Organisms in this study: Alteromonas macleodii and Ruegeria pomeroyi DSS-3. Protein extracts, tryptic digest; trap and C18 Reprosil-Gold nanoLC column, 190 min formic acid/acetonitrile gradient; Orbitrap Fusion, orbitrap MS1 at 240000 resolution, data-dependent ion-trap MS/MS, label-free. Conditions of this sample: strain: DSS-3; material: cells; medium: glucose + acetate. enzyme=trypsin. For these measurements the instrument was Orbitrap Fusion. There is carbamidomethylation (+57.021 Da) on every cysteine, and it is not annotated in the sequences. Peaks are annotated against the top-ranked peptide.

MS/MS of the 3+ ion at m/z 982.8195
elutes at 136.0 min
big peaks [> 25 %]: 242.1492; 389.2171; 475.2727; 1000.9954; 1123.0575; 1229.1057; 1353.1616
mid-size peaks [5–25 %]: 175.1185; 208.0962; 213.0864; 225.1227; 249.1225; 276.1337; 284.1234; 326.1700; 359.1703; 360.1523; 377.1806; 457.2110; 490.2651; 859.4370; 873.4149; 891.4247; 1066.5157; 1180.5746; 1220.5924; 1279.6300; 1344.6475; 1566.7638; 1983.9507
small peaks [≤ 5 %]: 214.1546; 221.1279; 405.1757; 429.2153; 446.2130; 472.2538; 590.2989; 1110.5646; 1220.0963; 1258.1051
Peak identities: 175.1185: y(1), 213.0864: PD internal, 214.1546: a(2), 221.1279: FT-CO internal, 225.1227: b(2)-NH3, 242.1492: b(2), 249.1225: FT internal, 276.1337: QF internal, 284.1234: PAD internal, 326.1700: PDL internal, 359.1703: QFT-H2O internal, 377.1806: QFT internal, 389.2171: b(3), 446.2130: y(8)^2+, 457.2110: PDLM internal, 472.2538: b(4)-H2O, 475.2727: y(4), 490.2651: b(4), 590.2989: y(5), 859.4370: y(16)^2+, 873.4149: y(8)-H2O, 891.4247: y(8), 1000.9954: y(19)^2+, 1066.5157: y(20)^2+, 1123.0575: y(21)^2+, 1180.5746: y(22)^2+, 1220.0963: y(23)-H2O^2+, 1220.5924: y(23)-NH3^2+, 1229.1057: y(23)^2+, 1279.6300: y(24)^2+, 1344.6475: y(25)-NH3^2+, 1353.1616: y(25)^2+, 1983.9507: y(19)-NH3
Shortlist:
1. IQFTPDLMPADILGSEVLDTAEDGSRR [0.90]
Mass error: -2.5 ppm
Matched intensity: 94%
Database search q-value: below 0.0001
Source protein: ATPase, MoxR family (SPO0139, Q5LWU6)
Species: Ruegeria pomeroyi
Order not fixed by the main ion series: I1-Q2, P9-D11, I12-D19, T20-E22, G24-R26